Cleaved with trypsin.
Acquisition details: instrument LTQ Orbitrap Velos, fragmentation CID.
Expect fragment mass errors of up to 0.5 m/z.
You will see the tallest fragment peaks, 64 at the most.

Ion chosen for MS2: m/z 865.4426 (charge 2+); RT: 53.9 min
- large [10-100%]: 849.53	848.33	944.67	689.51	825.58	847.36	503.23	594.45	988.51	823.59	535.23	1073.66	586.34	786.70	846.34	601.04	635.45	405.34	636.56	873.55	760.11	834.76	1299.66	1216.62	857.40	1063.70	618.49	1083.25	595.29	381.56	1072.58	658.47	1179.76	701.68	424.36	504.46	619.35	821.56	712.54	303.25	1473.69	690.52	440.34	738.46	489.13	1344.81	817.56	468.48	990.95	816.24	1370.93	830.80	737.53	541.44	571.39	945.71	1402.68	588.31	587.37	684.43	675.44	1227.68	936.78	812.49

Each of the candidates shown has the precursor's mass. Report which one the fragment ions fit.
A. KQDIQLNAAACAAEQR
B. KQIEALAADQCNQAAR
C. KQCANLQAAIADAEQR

Candidate C.

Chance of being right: 99%
Marked peaks: {"y2": 303.25, "y4": 503.23, "y5": 618.49, "y6": 689.51, "y8": 873.55, "y9": 944.67, "y10": 1072.58, "y12": 1299.66, "y13": 1370.93, "y14": 1473.69, "y14++": 737.53, "b6": 658.47, "b7": 786.70, "b8": 857.40, "b12": 1227.68, "y6 iso1": 690.52, "y9 iso1": 945.71}